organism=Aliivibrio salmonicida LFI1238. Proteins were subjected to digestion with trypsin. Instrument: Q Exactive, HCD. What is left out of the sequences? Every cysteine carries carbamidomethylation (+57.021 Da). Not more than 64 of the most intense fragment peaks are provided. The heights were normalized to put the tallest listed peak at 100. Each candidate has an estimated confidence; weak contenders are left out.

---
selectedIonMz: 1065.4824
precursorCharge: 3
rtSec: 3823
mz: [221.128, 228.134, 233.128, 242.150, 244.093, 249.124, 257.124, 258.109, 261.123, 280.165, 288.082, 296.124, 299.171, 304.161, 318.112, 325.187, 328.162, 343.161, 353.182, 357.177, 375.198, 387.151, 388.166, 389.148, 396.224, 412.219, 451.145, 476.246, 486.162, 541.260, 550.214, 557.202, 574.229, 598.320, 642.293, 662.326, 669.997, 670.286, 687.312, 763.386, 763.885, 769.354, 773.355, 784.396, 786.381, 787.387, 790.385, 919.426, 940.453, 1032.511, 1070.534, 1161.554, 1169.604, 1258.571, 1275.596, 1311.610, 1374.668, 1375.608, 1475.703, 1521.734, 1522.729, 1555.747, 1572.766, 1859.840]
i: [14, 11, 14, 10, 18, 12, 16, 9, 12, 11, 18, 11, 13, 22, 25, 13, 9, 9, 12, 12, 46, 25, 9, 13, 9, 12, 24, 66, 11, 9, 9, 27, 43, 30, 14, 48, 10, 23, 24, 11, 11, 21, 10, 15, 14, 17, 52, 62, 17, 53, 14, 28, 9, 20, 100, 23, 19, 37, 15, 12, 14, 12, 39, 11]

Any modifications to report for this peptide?
No, none.

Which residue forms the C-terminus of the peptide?
Arginine, i.e. R.

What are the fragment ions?
y2+ +ER 304.161 | y3+ +A 375.198 | y4+ +T 476.246 | y5+ +W 662.326 | y6+ +Q 790.385 | y7+ +E 919.426 | y8+ +L 1032.511 | y9+ +E 1161.554 | y10+ +N 1275.596 | y11+ +V 1374.668 | y12+ +T 1475.703 | y13+ +P 1572.766 | y16+ +GDD 1859.840 | b3+ +DAM 318.112 | b4+ +A 389.148 | b6+ +NA 574.229 | b7+ +L 687.312 | b8+ +V 786.381 | y6-NH3+ 773.355 | y10-NH3+ 1258.571 | y13-NH3+ 1555.747 | b5-NH3+ 486.162 | b6-NH3+ 557.202 | b7-NH3+ 670.286 | b8-NH3+ 769.354 | internal-NE 244.093 | internal-ANA 257.124 | internal-EQ 258.109 | internal-GDD 288.082 | internal-NAL 299.171 | internal-VNE 343.161 | internal-NEL 357.177 | internal-VGDD 387.151 | internal-AMAN 388.166 | internal-PTVN 412.219 | internal-YGDD 451.145 | internal-PTVNE 541.260

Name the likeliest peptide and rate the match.
DAMANALVGDDVYGDDPTVNELEQWTAER
Assignment confidence: 99%